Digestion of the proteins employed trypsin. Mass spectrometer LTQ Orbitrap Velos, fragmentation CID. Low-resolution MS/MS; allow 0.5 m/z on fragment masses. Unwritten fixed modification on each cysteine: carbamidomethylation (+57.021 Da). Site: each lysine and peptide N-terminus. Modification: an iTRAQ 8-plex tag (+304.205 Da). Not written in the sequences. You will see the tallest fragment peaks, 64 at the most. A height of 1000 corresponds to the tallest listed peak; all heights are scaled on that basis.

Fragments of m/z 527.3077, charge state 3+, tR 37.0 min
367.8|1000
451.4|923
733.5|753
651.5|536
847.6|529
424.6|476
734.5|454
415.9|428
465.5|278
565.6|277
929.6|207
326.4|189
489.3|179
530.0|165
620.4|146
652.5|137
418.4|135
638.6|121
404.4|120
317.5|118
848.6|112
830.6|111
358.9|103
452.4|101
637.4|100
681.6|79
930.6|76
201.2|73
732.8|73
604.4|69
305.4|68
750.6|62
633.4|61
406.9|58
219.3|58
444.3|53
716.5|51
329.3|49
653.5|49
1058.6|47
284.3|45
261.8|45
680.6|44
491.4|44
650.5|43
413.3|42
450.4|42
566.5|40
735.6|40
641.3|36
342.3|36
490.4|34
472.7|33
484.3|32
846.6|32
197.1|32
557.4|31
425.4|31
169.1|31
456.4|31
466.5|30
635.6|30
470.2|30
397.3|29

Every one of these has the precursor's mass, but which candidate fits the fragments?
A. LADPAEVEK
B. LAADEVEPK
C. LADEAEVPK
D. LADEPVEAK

Answer: D

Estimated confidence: near certain
Labelled peaks: {"y1+": 451.4, "b4+": 733.5, "y3+": 651.5, "y5+": 847.6, "y5++": 424.6, "b4+ 13C": 734.5, "b5++": 415.9, "b6++": 465.5, "b8++": 565.6, "b6+": 929.6, "y3++": 326.4, "b2+ or y6++": 489.3, "b7++": 530.0, "y3+ 13C": 652.5, "b1+": 418.4, "y5+ 13C": 848.6, "b5+": 830.6, "y1+ 13C": 452.4, "b6+ 13C": 930.6, "b3+": 604.4, "y4+": 750.6, "y3-H2O+": 633.4, "b7+": 1058.6, "y2++": 261.8, "b6-H2O++": 456.4}